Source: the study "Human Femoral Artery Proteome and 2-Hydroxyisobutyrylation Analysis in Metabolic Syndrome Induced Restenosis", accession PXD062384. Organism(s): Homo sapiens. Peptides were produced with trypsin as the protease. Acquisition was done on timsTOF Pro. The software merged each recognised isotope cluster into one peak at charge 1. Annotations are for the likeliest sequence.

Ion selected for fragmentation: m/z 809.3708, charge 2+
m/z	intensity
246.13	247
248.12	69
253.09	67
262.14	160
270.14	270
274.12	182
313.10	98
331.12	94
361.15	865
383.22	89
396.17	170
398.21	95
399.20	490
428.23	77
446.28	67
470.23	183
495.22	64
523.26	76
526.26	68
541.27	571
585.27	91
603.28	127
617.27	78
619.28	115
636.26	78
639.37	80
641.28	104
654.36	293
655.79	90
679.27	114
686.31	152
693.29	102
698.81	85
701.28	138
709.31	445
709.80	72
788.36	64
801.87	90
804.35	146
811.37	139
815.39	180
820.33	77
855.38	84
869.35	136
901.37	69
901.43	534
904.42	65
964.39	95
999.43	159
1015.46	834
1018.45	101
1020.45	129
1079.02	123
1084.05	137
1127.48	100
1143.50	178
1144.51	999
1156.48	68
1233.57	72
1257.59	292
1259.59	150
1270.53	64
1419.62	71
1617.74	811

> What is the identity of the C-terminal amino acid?
K, lysine.

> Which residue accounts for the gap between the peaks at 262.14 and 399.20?
Peak-to-peak difference 137.06; matches histidine (H), residue mass 137.06.

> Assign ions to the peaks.
internal LC(cam)-CO 246.13
internal HD 253.09
y2 262.14
internal LC(cam) 274.12
internal ENS 331.12
b3 361.15
y3 399.20
y4 470.23
y5-H2O 523.26
y5 541.27
b5-H2O 585.27
b5 603.28
y6 654.36
y12++ 709.31
b7 804.35
y8 901.43
b8 964.39
y9 1015.46
y10-NH3 1127.48
y10 1144.51
y11 1257.59
prec 1617.74

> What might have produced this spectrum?
SLC(cam)IENSC(cam)IAAHDK
Chance of being right: 0.99

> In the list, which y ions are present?
y2, y3, y4, y5, y6, y8, y9, y10, y11 and y12.

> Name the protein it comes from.
Transforming growth factor-beta-induced protein ig-h3 (TGFBI, Q15582), residues 471 to 484.

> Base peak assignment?
m/z 1144.51 = y10; the last 10 residues (ENSCIAAHDK), charge 1+.